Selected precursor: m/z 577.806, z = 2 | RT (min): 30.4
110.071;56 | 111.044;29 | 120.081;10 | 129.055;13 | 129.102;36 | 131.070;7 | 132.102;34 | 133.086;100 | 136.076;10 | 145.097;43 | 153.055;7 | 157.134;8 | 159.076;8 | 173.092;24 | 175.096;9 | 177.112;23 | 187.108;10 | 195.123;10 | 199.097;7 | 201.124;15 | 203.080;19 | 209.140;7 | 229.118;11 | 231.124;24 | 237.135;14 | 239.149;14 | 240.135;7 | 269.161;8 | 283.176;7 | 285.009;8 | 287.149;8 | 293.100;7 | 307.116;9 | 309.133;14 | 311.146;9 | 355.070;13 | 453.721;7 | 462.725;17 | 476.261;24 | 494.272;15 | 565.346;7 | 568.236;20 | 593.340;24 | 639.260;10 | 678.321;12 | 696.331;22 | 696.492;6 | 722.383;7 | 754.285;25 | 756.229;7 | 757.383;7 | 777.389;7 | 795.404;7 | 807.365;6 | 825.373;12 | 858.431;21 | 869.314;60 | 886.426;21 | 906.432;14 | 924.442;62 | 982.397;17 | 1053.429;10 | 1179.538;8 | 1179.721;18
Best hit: VEKHVESDVL
Match confidence: very strong, 99%
Other candidates: none found
Chemical formula: C50H83N13O18; Calculated mass: 1153.5979 Da; Matched intensity: 26%; Bond coverage: 6 of 9; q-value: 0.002; Source protein: Cohesin subunit SA-1 (STAG1, Q8WVM7); Residues: 624-633; Organism: Homo sapiens; Neutral mass: 1153.597 Da; Residues the ladder does not order: V1-E2, K3-H4, S7-D8
Fragment assignments: 132.102 (y1), 229.118 (b2), 494.272 (b4), 593.340 (b5), 722.383 (b6), 924.442 (b8), 462.725 (b8 2+), 476.261 (b4-H2O), 906.432 (b8-H2O), 453.721 (b8-H2O 2+), 201.124 (a2), 565.346 (a5), 110.071 (H immonium)

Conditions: Sampled organism(s): Homo sapiens. Conditions of this sample: material: lung tumor tissue; clinical group: non-small cell lung carcinoma; extract: MHC class I immunoprecipitation (W6/32), eluted peptides. Protease treatment was omitted before the peptides were measured. Acquisition instrument: orbitrap.